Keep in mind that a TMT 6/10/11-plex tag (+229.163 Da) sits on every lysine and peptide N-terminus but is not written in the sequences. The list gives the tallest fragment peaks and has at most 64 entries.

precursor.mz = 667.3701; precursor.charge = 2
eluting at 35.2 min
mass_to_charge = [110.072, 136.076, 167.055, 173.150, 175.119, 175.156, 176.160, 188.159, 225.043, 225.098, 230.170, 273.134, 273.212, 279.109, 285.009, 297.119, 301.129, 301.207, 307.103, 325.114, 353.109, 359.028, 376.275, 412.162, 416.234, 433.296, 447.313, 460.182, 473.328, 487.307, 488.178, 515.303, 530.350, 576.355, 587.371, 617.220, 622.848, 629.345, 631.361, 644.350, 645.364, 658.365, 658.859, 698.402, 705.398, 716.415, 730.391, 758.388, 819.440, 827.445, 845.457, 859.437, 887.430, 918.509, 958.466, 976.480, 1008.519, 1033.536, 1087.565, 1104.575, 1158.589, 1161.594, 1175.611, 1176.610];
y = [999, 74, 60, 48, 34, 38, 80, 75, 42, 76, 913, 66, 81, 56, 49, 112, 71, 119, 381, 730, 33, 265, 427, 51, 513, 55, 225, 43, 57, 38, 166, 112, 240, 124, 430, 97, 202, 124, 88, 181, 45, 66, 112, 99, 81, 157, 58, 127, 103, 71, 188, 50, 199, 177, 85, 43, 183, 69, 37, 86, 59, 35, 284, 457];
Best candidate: ADVNEEAK (almost certain, 99%)
Modifications: only the fixed ones; Formula: C51[13C]8H98N12[15N]2O20; Theoretical neutral mass: 1332.7291 Da; Precursor mass error: -2.6 ppm; Intensity explained: 36%; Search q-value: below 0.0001; Protein: Smoothelin like 1 (SMTNL1, F6R563); Protein positions: 148-155; Measured neutral mass: 1332.726 Da; Order not fixed by the main ion series: none
Interpreted peaks: [(230.170, "tag ion"), (416.234, "b2"), (376.275, "y1"), (447.313, "y2"), (887.430, "b6"), (918.509, "y6"), (758.388, "b5"), (629.345, "b4"), (576.355, "y3"), (301.207, "b1"), (515.303, "b3"), (658.859, "precursor-NH3^2+"), (819.440, "y5"), (958.466, "b7"), (705.398, "y4"), (273.212, "a1"), (1033.536, "y7"), (658.365, "precursor-H2O^2+"), (730.391, "a5"), (859.437, "a6"), (487.307, "a3")]

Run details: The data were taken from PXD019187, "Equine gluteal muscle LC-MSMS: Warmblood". Derived from Equus caballus. Sample conditions: strain: Warmblood; material: gluteus medius muscle; mixed groups: myofibrillar myopathy and control horses in one TMT10 set; extract: RIPA buffer protein extract, tryptic peptides. The protease here was trypsin. Measured on Q Exactive HF.